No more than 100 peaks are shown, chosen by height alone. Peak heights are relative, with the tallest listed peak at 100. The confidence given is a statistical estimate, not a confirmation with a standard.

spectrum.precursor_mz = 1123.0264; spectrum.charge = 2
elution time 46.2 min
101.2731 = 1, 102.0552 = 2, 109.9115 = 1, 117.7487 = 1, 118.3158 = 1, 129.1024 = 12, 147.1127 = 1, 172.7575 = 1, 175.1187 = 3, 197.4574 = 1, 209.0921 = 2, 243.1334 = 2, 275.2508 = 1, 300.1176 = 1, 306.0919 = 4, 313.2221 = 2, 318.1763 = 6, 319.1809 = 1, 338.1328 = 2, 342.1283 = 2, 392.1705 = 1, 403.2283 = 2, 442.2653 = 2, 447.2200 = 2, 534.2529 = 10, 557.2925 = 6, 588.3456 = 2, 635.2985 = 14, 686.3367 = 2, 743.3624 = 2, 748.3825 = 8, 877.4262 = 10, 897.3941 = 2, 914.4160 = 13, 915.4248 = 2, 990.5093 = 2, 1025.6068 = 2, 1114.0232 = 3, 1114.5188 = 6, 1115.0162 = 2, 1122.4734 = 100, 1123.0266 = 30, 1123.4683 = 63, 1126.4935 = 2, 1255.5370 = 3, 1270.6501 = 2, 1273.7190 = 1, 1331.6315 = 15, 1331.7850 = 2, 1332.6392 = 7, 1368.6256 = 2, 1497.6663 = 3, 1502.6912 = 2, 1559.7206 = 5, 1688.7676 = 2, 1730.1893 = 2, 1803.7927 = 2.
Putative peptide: KAIEDEGGNPDEIEITSEGNK - 99%
Modified residues: none | Precursor error: -0.5 ppm | Bonds covered: 15 of 20 | Organism: Homo sapiens | Neutral mass: 2244.038 Da | Residues the ladder does not order: K1-I3, G8-N9, P10-D11, G19-N20
Peak labels: 147.1127: y1 | 318.1763: y3 | 447.2200: y4 | 534.2529: y5 | 635.2985: y6 | 748.3825: y7 | 877.4262: y8 | 990.5093: y9 | 1331.6315: y12 | 1502.6912: y14 | 1559.7206: y15 | 1688.7676: y16 | 1803.7927: y17 | 313.2221: b3 | 442.2653: b4 | 557.2925: b5 | 686.3367: b6 | 743.3624: b7 | 914.4160: b9 | 1126.4935: b11 | 1255.5370: b12 | 1368.6256: b13 | 1497.6663: b14 | 129.1024: y1-H2O | 897.3941: b9-NH3 | 1114.0232: precursor-H2O 2+ | 1114.5188: precursor-NH3 2+ | 1123.0266: precursor 2+ | 243.1334: IE internal | 342.1283: PDE internal | 102.0552: E immonium | 319.1809: y3 13C | 915.4248: b9 13C | 1115.0162: precursor-NH3 2+ 13C | 1332.6392: y12 13C

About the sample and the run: Species: Homo sapiens. Recorded for this sample: material: T lymphocyte nuclei; extract: TiO2 phosphopeptide enrichment; silac mix: resting vs IL-2 stimulated 5 min. Cleaved with trypsin. Precursors were fragmented using HCD.